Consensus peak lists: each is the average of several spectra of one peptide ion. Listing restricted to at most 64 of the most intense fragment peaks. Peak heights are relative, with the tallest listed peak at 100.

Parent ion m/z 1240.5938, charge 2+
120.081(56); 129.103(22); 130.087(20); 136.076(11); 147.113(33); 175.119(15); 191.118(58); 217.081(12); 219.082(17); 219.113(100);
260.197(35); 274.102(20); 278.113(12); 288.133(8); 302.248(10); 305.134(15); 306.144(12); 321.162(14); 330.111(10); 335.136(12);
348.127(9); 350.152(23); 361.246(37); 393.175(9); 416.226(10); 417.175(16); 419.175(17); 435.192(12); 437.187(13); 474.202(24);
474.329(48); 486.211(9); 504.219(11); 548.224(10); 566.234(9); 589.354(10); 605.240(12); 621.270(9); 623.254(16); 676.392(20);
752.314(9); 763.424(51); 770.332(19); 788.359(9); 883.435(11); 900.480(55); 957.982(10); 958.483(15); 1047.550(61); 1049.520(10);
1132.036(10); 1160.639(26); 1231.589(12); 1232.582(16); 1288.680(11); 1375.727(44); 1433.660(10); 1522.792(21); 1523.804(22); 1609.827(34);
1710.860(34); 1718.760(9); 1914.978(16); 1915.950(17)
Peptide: AFMSEGFTSFSQIFHSSDLTIK
P(correct): 0.99
Lower-ranked matches: none found
Modifications: none | Formula: C113H166N26O35S | Intensity explained: 84%
Identified fragments: 147.113 [y1], 260.197 [y2], 361.246 [y3], 474.329 [y4], 589.354 [y5], 676.392 [y6], 763.424 [y7], 900.480 [y8], 1047.550 [y9], 1160.639 [y10], 1288.680 [y11], 1375.727 [y12], 1522.792 [y13], 1609.827 [y14], 1710.860 [y15], 1914.978 [y17], 957.982 [y17^2], 219.113 [b2], 350.152 [b3], 437.187 [b4], 566.234 [b5], 623.254 [b6], 770.332 [b7], 1433.660 [b13], 129.103 [y1-18], 130.087 [y1-17], 883.435 [y8-17], 419.175 [b4-18], 548.224 [b5-18], 605.240 [b6-18], 752.314 [b7-18], 191.118 [a2], 1231.589 [p-18^2], 217.081 [int SE], 219.082 [int MS], 274.102 [int SEG], 288.133 [int GFT-18], 306.144 [int GFT], 330.111 [int MSE-18], 348.127 [int MSE], 393.175 [int GFTS], 435.192 [int EGFT], 120.081 [F immonium], 958.483 [y17^2 13C], 1523.804 [y13 13C], 1915.950 [y17 13C]

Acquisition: The sample was prepared from Escherichia coli. The spectra were recorded with HCD fragmentation.